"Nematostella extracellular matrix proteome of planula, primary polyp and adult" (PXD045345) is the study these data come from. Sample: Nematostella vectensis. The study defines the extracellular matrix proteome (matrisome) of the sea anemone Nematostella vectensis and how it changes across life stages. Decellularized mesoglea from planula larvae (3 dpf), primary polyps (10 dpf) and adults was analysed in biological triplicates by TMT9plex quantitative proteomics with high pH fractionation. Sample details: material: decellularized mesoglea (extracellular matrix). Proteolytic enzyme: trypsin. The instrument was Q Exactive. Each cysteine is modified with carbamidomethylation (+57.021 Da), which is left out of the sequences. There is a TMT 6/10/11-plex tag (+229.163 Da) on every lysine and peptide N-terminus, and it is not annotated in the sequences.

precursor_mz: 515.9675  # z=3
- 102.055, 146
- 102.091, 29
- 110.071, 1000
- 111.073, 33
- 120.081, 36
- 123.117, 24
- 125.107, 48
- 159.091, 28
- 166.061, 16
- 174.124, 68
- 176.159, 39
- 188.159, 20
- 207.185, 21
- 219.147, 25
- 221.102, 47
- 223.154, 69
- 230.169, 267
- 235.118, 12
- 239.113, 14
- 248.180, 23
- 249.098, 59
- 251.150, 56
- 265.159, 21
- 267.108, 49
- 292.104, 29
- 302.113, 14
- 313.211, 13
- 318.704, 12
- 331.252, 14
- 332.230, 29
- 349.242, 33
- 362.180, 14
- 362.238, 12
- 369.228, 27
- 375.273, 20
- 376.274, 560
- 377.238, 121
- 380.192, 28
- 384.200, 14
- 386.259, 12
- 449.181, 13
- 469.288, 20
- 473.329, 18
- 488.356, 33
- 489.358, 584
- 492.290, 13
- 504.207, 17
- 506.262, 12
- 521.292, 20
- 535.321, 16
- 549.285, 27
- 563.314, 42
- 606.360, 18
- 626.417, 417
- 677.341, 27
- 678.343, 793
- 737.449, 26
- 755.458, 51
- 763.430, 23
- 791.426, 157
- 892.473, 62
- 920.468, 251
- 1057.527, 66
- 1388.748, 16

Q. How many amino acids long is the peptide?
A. Residues: 8.

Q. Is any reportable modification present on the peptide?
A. Modifications to report: none.

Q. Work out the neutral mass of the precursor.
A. 1544.881 Da [(m/z − 1.00728) × 3].

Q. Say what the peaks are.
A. y1 +K at 376.274 | y2 +L at 489.358 | y3 +H at 626.417 | y4 +E at 755.458 | y6++ +DI at 492.290 | b1 +F at 377.238 | b2 +W at 563.314 | b3 +D at 678.343 | b4 +I at 791.426 | b5 +E at 920.468 | b6 +H at 1057.527 | y4-H2O at 737.449 | y4-H2O++ at 369.228 | a1 at 349.242 | a2 at 535.321 | a4 at 763.430 | a5 at 892.473 | int(HL-CO) at 223.154 | int(EH-CO) at 239.113 | int(EH-H2O) at 249.098 | int(HL) at 251.150 | int(EH) at 267.108 | int(WD) at 302.113 | int(IEH-H2O) at 362.180 | int(IEH) at 380.192 | immonium E at 102.055 | immonium H at 110.071 | immonium F at 120.081 | immonium W at 159.091 | cleaved tag at 230.169 | immonium H isotope at 111.073

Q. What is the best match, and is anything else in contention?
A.
#1 FWDIEHLK (firm, 99%)

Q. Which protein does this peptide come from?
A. WD repeat-containing protein 55 homolog (NEMVEDRAFT_v1g160909, A7RNE8), residues 306 to 313.

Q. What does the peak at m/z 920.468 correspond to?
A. m/z 920.468, ion b5, the first 5 residues (FWDIE), charge 1+.

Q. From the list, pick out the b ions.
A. b1, b2, b3, b4, b5 and b6.